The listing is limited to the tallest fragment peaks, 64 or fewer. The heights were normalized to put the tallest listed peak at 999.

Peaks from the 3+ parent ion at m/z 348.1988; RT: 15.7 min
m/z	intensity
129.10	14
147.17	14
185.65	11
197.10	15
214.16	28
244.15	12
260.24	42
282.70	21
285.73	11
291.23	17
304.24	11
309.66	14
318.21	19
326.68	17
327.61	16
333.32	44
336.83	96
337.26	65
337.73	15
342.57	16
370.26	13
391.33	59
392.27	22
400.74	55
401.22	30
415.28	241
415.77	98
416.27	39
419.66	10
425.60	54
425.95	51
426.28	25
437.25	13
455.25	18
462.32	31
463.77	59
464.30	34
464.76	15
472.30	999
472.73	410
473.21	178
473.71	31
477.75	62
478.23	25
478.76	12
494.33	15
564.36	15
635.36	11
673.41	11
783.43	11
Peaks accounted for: 472.30 y8^2+, 415.28 y7^2+, 336.83 y6^2+, 391.33 y3, 260.24 y2, 462.32 y4, 214.16 b2
Rank 1: VNRPNAMIK 99%
Modified residues: none | Formula: C44H79N15O12S | Calculated mass: 1041.5753 Da | Precursor mass error: -0.7 ppm | Backbone bonds with an ion: 6 of 8 | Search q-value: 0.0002 | Observed mass: 1041.575 Da | Residues whose order the peaks leave open: P4-N5, I8-K9

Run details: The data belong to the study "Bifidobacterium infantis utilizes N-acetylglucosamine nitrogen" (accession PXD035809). Species in the dataset: Bifidobacterium longum subsp. infantis and Bifidobacterium longum subsp. infantis ATCC 15697 = JCM 1222 = DSM 20088. Sample conditions: strain: ATCC 15697 (UMA 272); material: cells; medium: modified MRS with L-cysteine 0.03% only; time: mid-exponential phase. Protein digestion was performed with trypsin. The experiment used Orbitrap Fusion as its mass spectrometer. Fragments were measured at unit resolution, so match them within 0.5 m/z.